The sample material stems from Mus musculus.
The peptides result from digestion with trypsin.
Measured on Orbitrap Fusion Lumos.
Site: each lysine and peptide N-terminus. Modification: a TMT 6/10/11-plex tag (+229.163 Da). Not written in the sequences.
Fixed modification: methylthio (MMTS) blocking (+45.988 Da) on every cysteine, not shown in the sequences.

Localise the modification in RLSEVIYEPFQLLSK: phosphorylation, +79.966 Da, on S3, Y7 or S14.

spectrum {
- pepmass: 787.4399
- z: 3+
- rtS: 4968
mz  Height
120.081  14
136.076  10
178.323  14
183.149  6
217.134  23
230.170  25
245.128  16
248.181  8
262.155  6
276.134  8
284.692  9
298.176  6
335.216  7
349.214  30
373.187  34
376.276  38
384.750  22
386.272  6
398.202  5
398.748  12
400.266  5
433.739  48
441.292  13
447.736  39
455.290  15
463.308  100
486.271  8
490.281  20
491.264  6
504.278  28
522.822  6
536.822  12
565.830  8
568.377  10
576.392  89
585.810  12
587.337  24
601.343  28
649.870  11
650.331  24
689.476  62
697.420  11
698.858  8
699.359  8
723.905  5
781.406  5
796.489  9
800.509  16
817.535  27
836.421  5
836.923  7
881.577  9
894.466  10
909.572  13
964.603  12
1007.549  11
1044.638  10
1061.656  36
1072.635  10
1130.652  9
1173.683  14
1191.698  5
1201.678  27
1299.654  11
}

Ion evidence (b5++ at 447.736, b6++ at 504.278 and b6+ at 1007.549) fits S3, not Y7. S3, not S14, is consistent with y2+ at 463.308, y3+ at 576.392 and y4+ at 689.476. The modification is placed on S3, which gives RLS(+79.97)EVIYEPFQLLSK.

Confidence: near certain
Assigned peaks: 120.081 [immonium F] | 136.076 [immonium Y] | 217.134 [PF-CO internal] | 230.170 [tag ion] | 245.128 [PF internal] | 276.134 [FQ internal] | 284.692 [b3-H3PO4++] | 349.214 [b4-H3PO4++] | 373.187 [PFQ internal] | 376.276 [y1+] | 386.272 [b1+] | 398.202 [b4++] | 398.748 [b5-H3PO4++] | 400.266 [y5-H2O++] | 447.736 [b5++] | 455.290 [b6-H3PO4++] | 463.308 [y2+] | 486.271 [PFQL internal] | 504.278 [b6++] | 522.822 [y7-NH3++] | 536.822 [b7-H3PO4++] | 568.377 [b3-H3PO4+] | 576.392 [y3+] | 585.810 [b7++] | 587.337 [y8-NH3++] | 601.343 [b8-H3PO4++] | 649.870 [b9-H3PO4++] | 650.331 [b8++] | 689.476 [y4+] | 697.420 [b4-H3PO4+] | 698.858 [b9++] | 699.359 [b9++ isotope] | 796.489 [b5-H3PO4+] | 800.509 [y5-NH3+] | 817.535 [y5+] | 836.421 [b11++] | 836.923 [b11++ isotope] | 894.466 [b5+] | 909.572 [b6-H3PO4+] | 964.603 [y6+] | 1007.549 [b6+] | 1044.638 [y7-NH3+] | 1061.656 [y7+] | 1072.635 [b7-H3PO4+] | 1201.678 [b8-H3PO4+] | 1299.654 [b8+]